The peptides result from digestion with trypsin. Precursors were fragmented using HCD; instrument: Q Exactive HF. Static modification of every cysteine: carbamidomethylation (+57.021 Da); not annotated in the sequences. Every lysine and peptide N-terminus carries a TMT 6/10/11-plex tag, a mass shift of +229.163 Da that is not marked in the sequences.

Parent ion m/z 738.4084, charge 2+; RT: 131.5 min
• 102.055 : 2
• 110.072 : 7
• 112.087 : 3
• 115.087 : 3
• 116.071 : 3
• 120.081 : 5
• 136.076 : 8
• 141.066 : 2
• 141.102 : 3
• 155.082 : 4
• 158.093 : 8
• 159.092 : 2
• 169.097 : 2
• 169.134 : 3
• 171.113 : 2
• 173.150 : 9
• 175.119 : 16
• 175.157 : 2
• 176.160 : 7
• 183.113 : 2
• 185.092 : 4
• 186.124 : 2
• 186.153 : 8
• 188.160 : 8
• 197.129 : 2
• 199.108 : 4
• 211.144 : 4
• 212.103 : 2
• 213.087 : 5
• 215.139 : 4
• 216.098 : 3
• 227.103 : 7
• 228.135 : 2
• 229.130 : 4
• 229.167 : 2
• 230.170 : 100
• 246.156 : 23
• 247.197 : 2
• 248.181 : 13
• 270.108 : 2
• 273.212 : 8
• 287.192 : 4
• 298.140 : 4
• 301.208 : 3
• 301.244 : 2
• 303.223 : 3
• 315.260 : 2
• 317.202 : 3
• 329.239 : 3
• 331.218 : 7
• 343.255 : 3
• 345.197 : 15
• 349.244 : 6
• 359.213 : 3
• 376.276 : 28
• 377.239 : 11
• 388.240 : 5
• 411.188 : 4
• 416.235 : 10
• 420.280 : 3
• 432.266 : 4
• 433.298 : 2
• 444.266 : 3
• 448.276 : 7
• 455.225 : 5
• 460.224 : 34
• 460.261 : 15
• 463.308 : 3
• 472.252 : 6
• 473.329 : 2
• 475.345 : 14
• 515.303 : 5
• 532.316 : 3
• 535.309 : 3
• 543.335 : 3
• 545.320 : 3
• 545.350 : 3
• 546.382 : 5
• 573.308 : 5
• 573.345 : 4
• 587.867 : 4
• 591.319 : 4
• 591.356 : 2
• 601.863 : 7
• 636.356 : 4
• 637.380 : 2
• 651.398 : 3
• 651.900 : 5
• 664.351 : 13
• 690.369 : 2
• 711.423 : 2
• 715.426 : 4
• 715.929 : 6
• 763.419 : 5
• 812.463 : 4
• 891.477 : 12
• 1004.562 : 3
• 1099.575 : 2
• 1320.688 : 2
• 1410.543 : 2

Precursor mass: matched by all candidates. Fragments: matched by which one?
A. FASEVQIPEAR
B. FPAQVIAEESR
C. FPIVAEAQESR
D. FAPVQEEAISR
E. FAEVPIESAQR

Answer: A

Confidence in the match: 99%
Explained peaks: 175.119 is y1 | 246.156 is y2 | 472.252 is y4 | 812.463 is y7 | 1099.575 is y10 | 377.239 is b1 | 448.276 is b2 | 535.309 is b3 | 664.351 is b4 | 763.419 is b5 | 891.477 is b6 | 1004.562 is b7 | 158.093 is y1-NH3 | 229.130 is y2-NH3 | 455.225 is y4-NH3 | 349.244 is a1 | 420.280 is a2 | 636.356 is a4 | 298.140 is internal-PEA | 102.055 is imm. E | 112.087 is imm. R-NH3 | 120.081 is imm. F | 230.170 is cleaved tag